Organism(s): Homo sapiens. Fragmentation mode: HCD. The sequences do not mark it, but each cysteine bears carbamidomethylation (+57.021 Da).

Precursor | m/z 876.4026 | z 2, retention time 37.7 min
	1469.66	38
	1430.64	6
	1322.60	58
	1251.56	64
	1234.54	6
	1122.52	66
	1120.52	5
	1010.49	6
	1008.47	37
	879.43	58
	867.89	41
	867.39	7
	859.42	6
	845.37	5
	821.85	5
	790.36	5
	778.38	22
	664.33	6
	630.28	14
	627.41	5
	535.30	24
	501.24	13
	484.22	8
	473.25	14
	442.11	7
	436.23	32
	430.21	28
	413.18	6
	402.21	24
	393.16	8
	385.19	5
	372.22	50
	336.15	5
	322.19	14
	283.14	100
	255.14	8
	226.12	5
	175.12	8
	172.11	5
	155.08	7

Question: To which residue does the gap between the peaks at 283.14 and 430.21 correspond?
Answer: Observed 147.07, residue mass 147.07, matched to phenylalanine (F).

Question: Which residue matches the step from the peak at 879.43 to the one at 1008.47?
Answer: The residue matching the gap of 129.04 is glutamate (E), residue mass 129.04.

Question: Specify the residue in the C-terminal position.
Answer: Arginine, R.

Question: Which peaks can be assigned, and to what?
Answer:
| m/z | ion |
|---|---|
| 175.12 | y1 +R |
| 322.19 | y2 +F |
| 436.23 | y3 +N |
| 535.30 | y4 +V |
| 664.33 | y5 +E |
| 778.38 | y6 +N |
| 879.43 | y7 +T |
| 1008.47 | y8 +E |
| 1122.52 | y9 +N |
| 1251.56 | y10 +E |
| 1322.60 | y11 +A |
| 1469.66 | y12 +F |
| 155.08 | b2 +PG |
| 283.14 | b3 +Q |
| 430.21 | b4 +F |
| 501.24 | b5 +A |
| 630.28 | b6 +E |
| 1234.54 | y10-NH3 |
| 790.36 | y13-H2O++ |
| 413.18 | b4-NH3 |
| 484.22 | b5-NH3 |
| 255.14 | a3 |
| 402.21 | a4 |
| 473.25 | a5 |
| 867.39 | precursor-H2O++ |
| 867.89 | precursor-NH3++ |

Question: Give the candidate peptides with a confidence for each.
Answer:
1) PGQFAENETNEVNFR [0.99]

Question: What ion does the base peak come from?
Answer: The peak at m/z 283.14 is assigned to b3, which represents the first 3 residues (PGQ), charge 1+.

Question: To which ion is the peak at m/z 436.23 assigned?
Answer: The peak at m/z 436.23 is y3: the last 3 residues (NFR), charge 1+.

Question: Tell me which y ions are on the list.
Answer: y1, y2, y3, y4, y5, y6, y7, y8, y9, y10, y11 and y12.

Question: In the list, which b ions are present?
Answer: b2, b3, b4, b5 and b6.